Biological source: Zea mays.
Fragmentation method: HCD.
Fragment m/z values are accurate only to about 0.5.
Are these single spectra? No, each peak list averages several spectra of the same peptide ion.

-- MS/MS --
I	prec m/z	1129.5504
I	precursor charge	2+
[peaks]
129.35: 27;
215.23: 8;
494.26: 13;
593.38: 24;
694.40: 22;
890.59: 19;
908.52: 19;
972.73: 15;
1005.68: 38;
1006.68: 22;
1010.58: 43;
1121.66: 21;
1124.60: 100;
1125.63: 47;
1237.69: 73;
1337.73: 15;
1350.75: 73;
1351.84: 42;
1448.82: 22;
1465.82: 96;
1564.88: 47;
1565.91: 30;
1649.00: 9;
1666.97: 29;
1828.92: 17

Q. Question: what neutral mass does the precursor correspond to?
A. With 1.00728 as the proton mass, (m/z − 1.00728) × 2 = 2257.086 Da.

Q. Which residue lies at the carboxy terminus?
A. K, that is, lysine.

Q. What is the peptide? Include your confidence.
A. {"TNVDYTVDLLNATEYRENK": "confident"}

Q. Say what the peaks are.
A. y_8+ at 1010.58; y_9+ at 1124.60; y_10+ at 1237.69; y_11+ at 1350.75; y_12+ at 1465.82; y_13+ at 1564.88; y_15+ at 1828.92; y_16++ at 972.73; b_5+ at 593.38; b_6+ at 694.40; b_8+ at 908.52; y_12-NH3+ at 1448.82; y_14-NH3+ at 1649.00; b_8-H2O+ at 890.59; y_9+ isotope at 1125.63; y_11+ isotope at 1351.84; y_13+ isotope at 1565.91

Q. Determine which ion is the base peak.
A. The peak at m/z 1124.60 comes from y_9+, that is, the last 9 residues (NATEYRENK), charge 1+.